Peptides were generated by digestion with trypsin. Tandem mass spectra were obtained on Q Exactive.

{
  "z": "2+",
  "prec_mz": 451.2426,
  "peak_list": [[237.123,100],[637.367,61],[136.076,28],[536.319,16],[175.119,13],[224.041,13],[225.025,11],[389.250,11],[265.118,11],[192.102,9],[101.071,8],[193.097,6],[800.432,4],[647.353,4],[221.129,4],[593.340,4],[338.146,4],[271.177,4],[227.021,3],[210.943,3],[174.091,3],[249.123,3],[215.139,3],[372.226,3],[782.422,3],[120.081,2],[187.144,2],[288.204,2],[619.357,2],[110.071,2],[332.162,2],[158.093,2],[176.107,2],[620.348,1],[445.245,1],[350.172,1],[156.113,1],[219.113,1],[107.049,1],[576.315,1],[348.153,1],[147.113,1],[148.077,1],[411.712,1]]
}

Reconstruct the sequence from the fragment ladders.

Neutral mass 900.471 Da (precursor m/z 451.2426, 2+).

We read the y series from the C-terminus, starting from water plus a proton (19.018):
y1 175.119: +156.101 = R
y2 288.204: +113.085 = L/I
y3 389.250: +101.046 = T
y4 536.319: +147.069 = F
y5 637.367: +101.048 = T
y6 800.432: +163.065 = Y
Last y -> MH+ (whole peptide): 101.05 = T

The assignment is TYTFTIR, and calculation gives its mass as 900.471 Da. The ladders do not distinguish L from I.

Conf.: firm
Ions assigned: {"175.119": "y1", "288.204": "y2", "389.250": "y3", "536.319": "y4", "637.367": "y5", "800.432": "y6", "265.118": "b2", "158.093": "y1-NH3", "271.177": "y2-NH3", "372.226": "y3-NH3", "619.357": "y5-H2O", "782.422": "y6-H2O", "348.153": "b3-H2O", "237.123": "a2", "187.144": "int(TI-CO)", "215.139": "int(TI)", "221.129": "int(TF-CO)", "249.123": "int(TF)", "332.162": "int(TFT-H2O)", "350.172": "int(TFT)", "120.081": "F immonium", "136.076": "Y immonium"}